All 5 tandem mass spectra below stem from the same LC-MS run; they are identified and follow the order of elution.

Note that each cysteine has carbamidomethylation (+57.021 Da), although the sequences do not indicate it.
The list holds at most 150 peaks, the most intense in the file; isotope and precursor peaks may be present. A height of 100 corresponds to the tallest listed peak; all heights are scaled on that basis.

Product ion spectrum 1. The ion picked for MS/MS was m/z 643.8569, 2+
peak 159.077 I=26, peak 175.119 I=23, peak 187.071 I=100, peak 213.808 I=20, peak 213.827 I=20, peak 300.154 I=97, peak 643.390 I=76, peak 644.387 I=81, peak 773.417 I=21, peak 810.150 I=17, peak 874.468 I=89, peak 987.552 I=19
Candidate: DALLTEGVAGGKR
Estimated confidence: strong, 90%
Assignments: 175.119: y1+, 773.417: y8+, 874.468: y9+, 987.552: y10+, 187.071: b2+, 300.154: b3+, 159.077: a2+

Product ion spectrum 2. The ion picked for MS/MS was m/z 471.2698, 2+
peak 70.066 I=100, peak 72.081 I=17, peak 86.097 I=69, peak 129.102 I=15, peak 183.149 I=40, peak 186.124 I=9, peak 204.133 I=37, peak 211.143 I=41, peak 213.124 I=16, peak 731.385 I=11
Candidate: LPLIDADGK
Estimated confidence: strong, 90%
Assignments: 204.133: y2+, 731.385: y7+, 211.143: b2+, 129.102: y1-H2O+, 186.124: y2-H2O+, 183.149: a2+, 70.066: immonium P, 86.097: immonium L/I

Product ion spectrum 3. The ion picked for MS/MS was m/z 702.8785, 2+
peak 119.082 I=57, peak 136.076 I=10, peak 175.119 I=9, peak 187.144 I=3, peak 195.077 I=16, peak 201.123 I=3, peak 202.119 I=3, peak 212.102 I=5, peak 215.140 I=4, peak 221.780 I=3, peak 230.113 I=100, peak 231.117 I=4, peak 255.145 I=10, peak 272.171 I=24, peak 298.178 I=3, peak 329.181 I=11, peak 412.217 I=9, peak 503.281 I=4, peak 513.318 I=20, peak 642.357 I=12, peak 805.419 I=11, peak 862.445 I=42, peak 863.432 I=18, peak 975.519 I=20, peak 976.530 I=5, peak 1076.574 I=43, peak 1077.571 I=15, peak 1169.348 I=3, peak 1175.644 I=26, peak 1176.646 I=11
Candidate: TQVTLGYEGAIPR
Estimated confidence: very strong, 99%
Assignments: 175.119: y1+, 272.171: y2+, 513.318: y5+, 642.357: y6+, 805.419: y7+, 862.445: y8+, 975.519: y9+, 1076.574: y10+, 1175.644: y11+, 230.113: b2+, 329.181: b3+, 255.145: y2-NH3+, 212.102: b2-H2O+, 412.217: b4-H2O+, 202.119: a2+, 187.144: int TL-CO, 201.123: int VT, 215.140: int TL, 136.076: immonium Y, 231.117: b2+ 13C, 976.530: y9+ 13C, 1077.571: y10+ 13C, 1176.646: y11+ 13C

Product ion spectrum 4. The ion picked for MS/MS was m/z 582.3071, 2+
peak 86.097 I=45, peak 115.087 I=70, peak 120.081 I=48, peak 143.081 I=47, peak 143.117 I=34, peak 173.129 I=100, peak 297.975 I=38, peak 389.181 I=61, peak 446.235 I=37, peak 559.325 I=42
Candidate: AAVDTFLEAAR
Estimated confidence: strong, 90%
Assignments: 446.235: y4+, 559.325: y5+, 143.081: b2+, 115.087: a2+, 86.097: immonium L/I, 120.081: immonium F

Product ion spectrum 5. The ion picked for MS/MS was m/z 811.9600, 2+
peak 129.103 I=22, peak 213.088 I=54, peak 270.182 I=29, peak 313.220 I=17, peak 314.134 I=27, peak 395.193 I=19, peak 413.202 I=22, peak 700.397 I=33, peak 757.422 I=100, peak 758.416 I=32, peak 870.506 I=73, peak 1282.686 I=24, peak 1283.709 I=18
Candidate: VGIAPDTVLGPGLQSAK
Estimated confidence: strong, 90%
Assignments: 700.397: y7+, 757.422: y8+, 870.506: y9+, 1282.686: y13+, 270.182: b3+, 129.103: a2+, 213.088: int PD, 314.134: int PDT, 413.202: int PDTV

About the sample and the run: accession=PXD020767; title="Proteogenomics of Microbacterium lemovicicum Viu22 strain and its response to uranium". Source organism: Microbacterium sp. LEw-1055. The digesting enzyme was trypsin. Instrument of acquisition: Q Exactive HF.